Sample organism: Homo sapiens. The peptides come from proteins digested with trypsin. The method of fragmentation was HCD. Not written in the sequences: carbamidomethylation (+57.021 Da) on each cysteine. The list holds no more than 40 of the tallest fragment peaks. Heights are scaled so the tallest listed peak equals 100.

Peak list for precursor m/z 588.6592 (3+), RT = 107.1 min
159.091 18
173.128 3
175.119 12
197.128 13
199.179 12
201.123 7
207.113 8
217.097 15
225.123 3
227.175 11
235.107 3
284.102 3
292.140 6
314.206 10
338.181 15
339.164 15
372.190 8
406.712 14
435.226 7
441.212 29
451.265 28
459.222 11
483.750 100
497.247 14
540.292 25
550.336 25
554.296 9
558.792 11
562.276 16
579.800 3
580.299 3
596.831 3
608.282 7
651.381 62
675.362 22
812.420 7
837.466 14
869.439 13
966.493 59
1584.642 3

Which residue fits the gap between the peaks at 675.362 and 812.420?
The gap equals 137.058 and corresponds to histidine (H), which has a residue mass of 137.059.

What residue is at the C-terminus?
Arginine (R)

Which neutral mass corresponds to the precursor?
A neutral mass of 1762.956 Da follows from (m/z − 1.00728) × 3.

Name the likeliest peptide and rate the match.
(-17.03)-QIFSLIIPGHINCIR (prob. 99%)

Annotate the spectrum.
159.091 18 ?
173.128 3 int(SL-CO)
175.119 12 y1
197.128 13 a2
199.179 12 int(LI-CO)
201.123 7 int(SL)
207.113 8 b2-H2O
217.097 15 int(FS-H2O)
225.123 3 b2
227.175 11 int(LI)
235.107 3 int(FS)
284.102 3 ?
292.140 6 int(PGH)
314.206 10 int(SLI)
338.181 15 y5^2+
339.164 15 ?
372.190 8 b3
406.712 14 y6^2+
435.226 7 y7^2+
441.212 29 b4-H2O
451.265 28 ?
459.222 11 b4
483.750 100 y8^2+
497.247 14 ?
540.292 25 y9^2+
550.336 25 ?
554.296 9 b5-H2O
558.792 11 ?
562.276 16 y4
579.800 3 ?
580.299 3 ?
596.831 3 y10^2+
608.282 7 ?
651.381 62 ?
675.362 22 y5
812.420 7 y6
837.466 14 ?
869.439 13 y7
966.493 59 y8
1584.642 3 ?